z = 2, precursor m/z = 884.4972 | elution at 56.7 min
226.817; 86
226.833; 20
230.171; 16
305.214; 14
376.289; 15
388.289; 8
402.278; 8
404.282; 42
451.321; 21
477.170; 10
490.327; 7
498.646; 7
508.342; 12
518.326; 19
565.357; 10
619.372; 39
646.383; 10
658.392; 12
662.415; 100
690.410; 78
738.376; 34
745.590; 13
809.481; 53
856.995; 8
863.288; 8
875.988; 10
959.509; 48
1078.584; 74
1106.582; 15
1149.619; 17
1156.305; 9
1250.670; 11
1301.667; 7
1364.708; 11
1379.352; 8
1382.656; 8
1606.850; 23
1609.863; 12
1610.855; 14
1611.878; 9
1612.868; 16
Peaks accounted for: y4 = 662.415, b4 = 690.410, y8 = 1078.584, y5 = 809.481, b7 = 959.509, b1 = 404.282, b3 = 619.372, y1 = 451.321, b2 = 518.326, y9 = 1149.619, b8 = 1106.582, a1 = 376.289, cleaved tag = 305.214, y2 = 508.342, y11 = 1364.708, y10 = 1250.670, y3 = 565.357, precursor-NH3^2+ = 875.988, a2 = 490.327
Putative peptide: (tmtpro)-VNTAPGDFPGGK(tmtpro)
Posterior probability: 99%
Formula: C67[13C]14H128N16[15N]4O23
Calculated monoisotopic mass: 1766.9812 Da
Error: -0.8 ppm
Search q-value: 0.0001
Source protein: PhnB-like domain-containing protein (Bd1884, Q6MLW9)
Protein's organism: Bdellovibrio bacteriovorus
Precursor neutral mass: 1766.980 Da
Order not fixed by the main ion series: P5-D7

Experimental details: The sample was prepared from Bdellovibrio bacteriovorus HD100. The enzyme used for digestion was trypsin. MS instrument: Orbitrap Fusion Lumos.